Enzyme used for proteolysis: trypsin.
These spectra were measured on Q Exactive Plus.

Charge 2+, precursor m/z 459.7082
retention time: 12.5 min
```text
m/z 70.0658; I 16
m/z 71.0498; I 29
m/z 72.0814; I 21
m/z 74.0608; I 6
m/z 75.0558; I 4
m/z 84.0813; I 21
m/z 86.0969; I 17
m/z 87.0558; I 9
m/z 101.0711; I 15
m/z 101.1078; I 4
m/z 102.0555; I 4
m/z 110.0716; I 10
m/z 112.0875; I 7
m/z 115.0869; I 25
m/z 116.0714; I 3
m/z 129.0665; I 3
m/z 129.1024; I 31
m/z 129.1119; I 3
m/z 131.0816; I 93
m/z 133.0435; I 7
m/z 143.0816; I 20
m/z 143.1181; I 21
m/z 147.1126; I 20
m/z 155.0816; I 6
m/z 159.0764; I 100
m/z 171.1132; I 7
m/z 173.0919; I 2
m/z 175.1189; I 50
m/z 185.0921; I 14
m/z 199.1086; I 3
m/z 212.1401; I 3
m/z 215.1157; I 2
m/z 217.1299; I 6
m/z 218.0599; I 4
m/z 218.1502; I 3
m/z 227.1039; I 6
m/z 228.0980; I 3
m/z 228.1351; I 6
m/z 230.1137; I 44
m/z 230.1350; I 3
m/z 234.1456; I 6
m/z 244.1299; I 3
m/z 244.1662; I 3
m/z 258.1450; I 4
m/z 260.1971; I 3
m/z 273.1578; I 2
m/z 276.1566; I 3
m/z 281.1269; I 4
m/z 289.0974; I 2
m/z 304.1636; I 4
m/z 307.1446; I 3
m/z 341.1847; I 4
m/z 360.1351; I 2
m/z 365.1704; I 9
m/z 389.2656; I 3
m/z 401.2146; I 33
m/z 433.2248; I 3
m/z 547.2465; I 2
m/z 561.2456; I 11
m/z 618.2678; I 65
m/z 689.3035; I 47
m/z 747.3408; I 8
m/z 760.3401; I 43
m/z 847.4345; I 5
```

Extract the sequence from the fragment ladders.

The neutral mass of the precursor (m/z 459.7082, 2+) is 917.402 Da.

y ladder as read from the C-terminus, with water plus a proton (19.018) as the base:
y1 175.1189: +156.1011 = R
y2 304.1636: +129.0447 = E
y3 401.2146: +97.0510 = P
y4 561.2456: +160.0310 = C(+57.02)
y5 618.2678: +57.0222 = G
y6 689.3035: +71.0357 = A
y7 760.3401: +71.0366 = A
Subtract the last y ion from the whole peptide (MH+): 158.07 = possibly A + S, or G + T (order not shown)

For the b series, read from the N-terminus and start from a proton (1.007):
b2 159.0764: +158.0691 = possibly A + S, or G + T (order not shown)
b3 230.1137: +71.0373 = A

Sequence with mass gaps: [158.0691]AAGC(+57.02)PER.

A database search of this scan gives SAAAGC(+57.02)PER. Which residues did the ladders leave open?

158.0691 = SA (calculated 158.069)
Calculated mass 917.403 Da; observed 917.402 Da.

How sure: 99%
Fragment assignments: 70.07 (imm. P) | 101.07 (int(AG-CO)) | 102.06 (imm. E) | 112.09 (imm. R-NH3) | 115.09 (int(AA-CO)) | 129.07 (int(AG)) | 129.11 (imm. R) | 131.08 (a2) | 133.04 (imm. C(cam)) | 143.08 (int(AA)) | 159.08 (b2) | 175.12 (y1) | 199.11 (int(PE-CO)) | 218.06 (int(GC(+57.02))) | 227.10 (int(PE)) | 230.11 (b3) | 281.13 (y4(2+)) | 289.10 (int(AGC(+57.02))) | 304.16 (y2) | 360.14 (int(AAGC(+57.02))) | 401.21 (y3) | 561.25 (y4) | 618.27 (y5) | 689.30 (y6) | 760.34 (y7)